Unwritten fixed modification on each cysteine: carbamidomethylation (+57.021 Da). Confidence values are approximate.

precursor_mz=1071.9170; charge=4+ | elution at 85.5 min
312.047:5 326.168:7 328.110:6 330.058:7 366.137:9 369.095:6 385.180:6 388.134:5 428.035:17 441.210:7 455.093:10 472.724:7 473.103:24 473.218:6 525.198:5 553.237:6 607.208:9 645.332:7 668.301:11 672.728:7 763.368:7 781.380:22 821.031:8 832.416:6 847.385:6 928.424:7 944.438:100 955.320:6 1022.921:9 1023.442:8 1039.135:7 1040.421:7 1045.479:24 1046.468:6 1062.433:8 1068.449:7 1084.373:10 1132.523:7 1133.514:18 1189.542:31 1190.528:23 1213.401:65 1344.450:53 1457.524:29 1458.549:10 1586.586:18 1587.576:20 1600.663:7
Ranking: {"DLHDDDEDEEMLETADGESM[Oxidation]NTEESNQGSTPSDQQQNK": "fairly high"}
Mods: oxidation on M20 | Elemental formula: C165H254N48O82S2 | Monoisotopic mass: 4283.6623 Da | Mass error: -5.4 ppm | Matched intensity: 58% | Backbone bonds with an ion: 12 of 37 | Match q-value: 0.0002 | From protein: Protein phosphatase 1 regulatory inhibitor subunit 2 (PPP1R2, F6T1H7) | Residues: 164-201 | Protein's organism: Macaca mulatta | Neutral mass: 4283.639 Da
Fragment matches:
- y5, 645.332
- y7 +SD, 847.385
- y8 +P, 944.438
- y8 2+, 472.724
- y9 +T, 1045.479
- y10 +S, 1132.523
- y11 +G, 1189.542
- b8, 955.320
- b9 +E, 1084.373
- b10 +E, 1213.401
- b10 2+, 607.208
- b11 +M, 1344.450
- b11 2+, 672.728
- b12 +L, 1457.524
- b13 +E, 1586.586
- internal-QQQ, 385.180
- b13 13C, 1587.576

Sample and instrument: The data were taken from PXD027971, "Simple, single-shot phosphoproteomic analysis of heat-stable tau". Species listed for the study: Macaca mulatta and Rattus norvegicus. Recorded for this sample: material: dorsolateral prefrontal cortex; time: 7 years of age; age group: young; extract: heat-stable fraction, TiO2 phosphopeptide enrichment. Protease used: trypsin. Analysis was carried out on Q Exactive.